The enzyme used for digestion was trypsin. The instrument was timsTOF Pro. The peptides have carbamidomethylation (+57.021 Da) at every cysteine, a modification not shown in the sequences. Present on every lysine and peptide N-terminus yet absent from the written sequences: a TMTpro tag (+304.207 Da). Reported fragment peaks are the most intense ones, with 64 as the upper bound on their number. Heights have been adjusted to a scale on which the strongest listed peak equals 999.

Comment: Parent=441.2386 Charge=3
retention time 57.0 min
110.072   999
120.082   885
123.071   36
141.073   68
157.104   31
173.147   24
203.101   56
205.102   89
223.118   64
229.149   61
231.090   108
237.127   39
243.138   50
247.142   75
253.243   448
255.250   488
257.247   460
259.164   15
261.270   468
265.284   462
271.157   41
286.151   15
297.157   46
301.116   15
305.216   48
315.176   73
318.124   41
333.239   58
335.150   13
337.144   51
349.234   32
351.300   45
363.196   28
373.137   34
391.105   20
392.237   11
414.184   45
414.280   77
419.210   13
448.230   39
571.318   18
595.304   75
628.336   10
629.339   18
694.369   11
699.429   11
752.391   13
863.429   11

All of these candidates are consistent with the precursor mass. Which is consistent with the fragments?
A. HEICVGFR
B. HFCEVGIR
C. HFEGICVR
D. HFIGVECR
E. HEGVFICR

It's E: HEGVFICR. Count the b and y ions that match: 1 for A, 0 for B, 0 for C, 1 for D and 6 for E.

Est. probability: 0.98
Ions assigned: 110.072 H immonium; 120.082 F immonium; 305.216 tag ion; 318.124 y2-NH3; 335.150 y2; 414.280 a1; 448.230 y3; 571.318 b2; 595.304 y4; 628.336 b3; 694.369 y5